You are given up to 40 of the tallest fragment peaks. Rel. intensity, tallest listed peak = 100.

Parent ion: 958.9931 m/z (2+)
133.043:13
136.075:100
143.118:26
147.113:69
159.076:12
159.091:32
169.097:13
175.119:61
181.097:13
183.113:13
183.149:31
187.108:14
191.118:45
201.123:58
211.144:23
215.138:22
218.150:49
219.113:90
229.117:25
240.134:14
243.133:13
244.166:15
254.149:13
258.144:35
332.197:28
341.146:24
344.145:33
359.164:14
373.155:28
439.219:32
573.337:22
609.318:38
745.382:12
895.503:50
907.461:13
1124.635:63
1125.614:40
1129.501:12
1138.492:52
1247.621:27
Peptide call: AFLSASTDPFHAVANAVAK - probable, 90%
Modified residues: none | Elemental formula: C87H133N23O26 | Monoisotopic mass: 1915.9792 Da | Precursor mass error: -3.9 ppm | Matched intensity: 28% | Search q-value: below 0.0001 | Organism: Phaeodactylum tricornutum | Neutral mass: 1915.972 Da | Order taken from the database: A1-F2, S4-V13, A14-V17
Ions assigned: y_1 (147.113) | a_2 (191.118) | y_2-17 (201.123) | y_2 (218.150) | b_2 (219.113) | b_3 (332.197) | y_6 (573.337)

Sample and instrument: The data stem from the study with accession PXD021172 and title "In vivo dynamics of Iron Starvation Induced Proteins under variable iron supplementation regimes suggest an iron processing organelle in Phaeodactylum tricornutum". In terms of species, the sample is from Phaeodactylum tricornutum. Experimental condition: material: cells. Cleavage enzyme: trypsin. Run on Q Exactive Plus.